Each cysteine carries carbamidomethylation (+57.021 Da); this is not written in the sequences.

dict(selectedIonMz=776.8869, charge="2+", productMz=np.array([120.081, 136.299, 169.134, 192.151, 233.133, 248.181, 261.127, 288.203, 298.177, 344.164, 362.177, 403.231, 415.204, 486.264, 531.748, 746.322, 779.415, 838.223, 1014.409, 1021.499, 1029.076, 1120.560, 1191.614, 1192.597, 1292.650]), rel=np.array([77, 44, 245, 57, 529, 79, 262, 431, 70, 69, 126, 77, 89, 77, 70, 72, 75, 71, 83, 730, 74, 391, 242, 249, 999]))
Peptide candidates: {"M(ox)ITAVNEFLDDLR": 0.99}
Modifications: oxidation on M1; Theoretical neutral mass: 1551.7603 Da; Bonds covered: 6 of 12; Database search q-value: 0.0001; Protein match: Juvenile hormone esterase-like isoform X1 (LOC113498447, A0A7E5W0T6); Protein positions: 1-13; Precursor neutral mass: 1551.759 Da; Order taken from the database: M1-I2, N6-D10, L12-R13
Peak labels: 120.081 Imm-F; 233.133 a2; 261.127 b2; 288.203 y2; 298.177 b3-CH4SO; 344.164 b3-H2O; 362.177 b3; 403.231 y3; 415.204 b4-H2O; 1021.499 y8; 1120.560 y9; 1191.614 y10; 1292.650 y11

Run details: The study's record names Spodoptera frugiperda and Trichoplusia ni. Proteolysis: trypsin. Fragment peaks have been charge-reduced to 1+ wherever their charge could be determined.